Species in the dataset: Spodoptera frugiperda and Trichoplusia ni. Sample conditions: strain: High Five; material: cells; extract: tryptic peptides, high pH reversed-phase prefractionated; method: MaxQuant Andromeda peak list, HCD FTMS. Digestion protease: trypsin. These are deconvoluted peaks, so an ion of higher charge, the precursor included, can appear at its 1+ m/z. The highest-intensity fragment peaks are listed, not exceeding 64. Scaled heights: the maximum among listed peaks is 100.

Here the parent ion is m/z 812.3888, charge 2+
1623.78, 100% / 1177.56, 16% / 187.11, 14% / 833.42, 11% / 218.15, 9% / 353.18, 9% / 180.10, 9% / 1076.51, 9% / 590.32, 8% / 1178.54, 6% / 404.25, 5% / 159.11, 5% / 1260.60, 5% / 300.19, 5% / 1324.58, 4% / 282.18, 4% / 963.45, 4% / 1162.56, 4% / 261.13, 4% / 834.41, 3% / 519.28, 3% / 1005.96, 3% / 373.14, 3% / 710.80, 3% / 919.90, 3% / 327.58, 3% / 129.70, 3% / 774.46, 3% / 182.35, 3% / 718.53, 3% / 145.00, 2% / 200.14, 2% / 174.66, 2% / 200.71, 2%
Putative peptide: SVLM(ox)TNEGWADSVAK, very strong
PTMs: oxidation on M4; Error: +1.2 ppm; Intensity explained: 72%; Backbone bonds with an ion: 9 of 14; Neutral mass: 1622.763 Da; Order taken from the database: S1-V2, N6-E7, G8-W9, S12-V13, A14-K15
Marked peaks: 218.15 -> y_2, 404.25 -> y_4, 519.28 -> y_5, 590.32 -> y_6, 833.42 -> y_8, 1076.51 -> y_10, 1177.56 -> y_11, 1324.58 -> y_12, 187.11 -> b_2, 300.19 -> b_3, 200.14 -> y_2-H2O, 282.18 -> b_3-H2O, 159.11 -> a_2, 1623.78 -> precursor